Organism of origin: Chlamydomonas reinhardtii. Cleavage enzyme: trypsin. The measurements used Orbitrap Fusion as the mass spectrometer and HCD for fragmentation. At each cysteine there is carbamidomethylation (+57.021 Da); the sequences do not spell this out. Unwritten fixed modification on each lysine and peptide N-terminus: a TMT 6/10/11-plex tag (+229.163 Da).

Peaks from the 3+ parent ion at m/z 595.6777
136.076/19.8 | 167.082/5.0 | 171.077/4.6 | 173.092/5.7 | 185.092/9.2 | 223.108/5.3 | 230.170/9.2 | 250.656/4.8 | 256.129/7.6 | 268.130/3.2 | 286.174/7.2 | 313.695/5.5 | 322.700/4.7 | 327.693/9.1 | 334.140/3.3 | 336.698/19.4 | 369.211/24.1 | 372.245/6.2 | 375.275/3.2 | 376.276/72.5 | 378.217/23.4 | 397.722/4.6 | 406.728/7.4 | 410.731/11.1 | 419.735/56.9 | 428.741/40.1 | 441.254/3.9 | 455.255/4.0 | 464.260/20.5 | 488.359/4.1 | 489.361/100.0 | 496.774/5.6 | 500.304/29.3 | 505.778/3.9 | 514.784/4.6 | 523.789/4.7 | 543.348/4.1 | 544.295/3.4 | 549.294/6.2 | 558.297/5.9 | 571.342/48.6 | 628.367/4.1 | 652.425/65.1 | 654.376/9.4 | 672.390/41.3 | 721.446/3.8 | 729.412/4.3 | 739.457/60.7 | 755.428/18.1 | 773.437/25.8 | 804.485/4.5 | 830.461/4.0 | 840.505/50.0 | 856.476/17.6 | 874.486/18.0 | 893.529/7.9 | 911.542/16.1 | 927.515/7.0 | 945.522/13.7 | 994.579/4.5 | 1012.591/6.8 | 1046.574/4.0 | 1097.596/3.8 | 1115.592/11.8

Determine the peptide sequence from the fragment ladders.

A neutral mass of 1784.011 Da follows from the precursor at m/z 595.6777 with charge 3+.

Reading the y ions from the C-terminus, with water plus a proton (19.018) as the start:
y1 376.276: +357.258 = K(+229.16)
y2 489.361: +113.085 = L/I
y3 652.425: +163.064 = Y
y4 739.457: +87.032 = S
y5 840.505: +101.048 = T
y6 911.542: +71.037 = A
y7 1012.591: +101.049 = T
How far from the last y ion to MH+? 772.43 = an unassigned stretch

The b-ion series, read from the N-terminus, with a start of 1.007 (one proton):
b2 372.245: +371.238 = perhaps A + A, after taking off the terminal +229.16
b3 500.304: +128.059 = Q
b4 571.342: +71.038 = A
b5 672.390: +101.048 = T
b6 773.437: +101.047 = T
b7 874.486: +101.049 = T
b8 945.522: +71.036 = A
b9 1046.574: +101.052 = T

Together the steps give [371.238 Da]QATTTATSYLK, with each open stretch written as its mass. Each L may be isoleucine.

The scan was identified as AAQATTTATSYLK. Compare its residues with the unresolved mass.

(tmt)-AA accounts for the 371.238 gap (calc. 371.237).
The peptide's calculated mass is 1784.009 Da.

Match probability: 99%
Peaks accounted for: 376.28 -> y1 | 489.36 -> y2 | 652.43 -> y3 | 739.46 -> y4 | 840.51 -> y5 | 911.54 -> y6 | 1012.59 -> y7 | 372.25 -> b2 | 500.30 -> b3 | 571.34 -> b4 | 672.39 -> b5 | 773.44 -> b6 | 874.49 -> b7 | 945.52 -> b8 | 1046.57 -> b9 | 721.45 -> y4-H2O | 893.53 -> y6-H2O | 994.58 -> y7-H2O | 654.38 -> b5-H2O | 755.43 -> b6-H2O | 856.48 -> b7-H2O | 927.52 -> b8-H2O | 1115.59 -> b10-H2O | 543.35 -> a4 | 173.09 -> int. AT | 136.08 -> immonium Y | 230.17 -> whole tag